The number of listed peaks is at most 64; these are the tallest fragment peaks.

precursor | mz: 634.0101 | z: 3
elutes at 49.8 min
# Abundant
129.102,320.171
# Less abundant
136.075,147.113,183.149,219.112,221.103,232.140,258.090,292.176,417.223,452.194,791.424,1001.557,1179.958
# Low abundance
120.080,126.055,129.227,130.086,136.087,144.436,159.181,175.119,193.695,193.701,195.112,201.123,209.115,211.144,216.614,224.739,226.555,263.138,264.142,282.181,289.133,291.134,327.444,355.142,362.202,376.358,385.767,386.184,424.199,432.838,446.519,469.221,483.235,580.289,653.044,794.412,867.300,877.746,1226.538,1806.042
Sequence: [+26.0157]-HGVPPPC[+57.0215]KPLASASISQK (0.35)
Explained peaks:
y1-H2O: 129.10
y1-NH3: 130.09
a1: 136.09
y1: 147.11
b4 2+: 209.12
b2: 221.10
internal-PLA: 282.18
a3: 292.18
b3: 320.17
internal-PPC[+57.0215]: 355.14
y3: 362.20
b7 2+: 386.18
b4: 417.22
internal-PPPC[+57.0215]: 452.19
internal-PPC[+57.0215]K: 483.24
internal-PPPC[+57.0215]K: 580.29
y8: 791.42
y10: 1001.56

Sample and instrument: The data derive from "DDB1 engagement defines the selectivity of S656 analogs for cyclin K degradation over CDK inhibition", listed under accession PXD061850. Species of origin: Homo sapiens. Sample conditions: strain: OCI-AML5; material: cells. Enzymatic digestion was performed using trypsin. The instrument in this experiment was Q Exactive HF; ions were fragmented by HCD.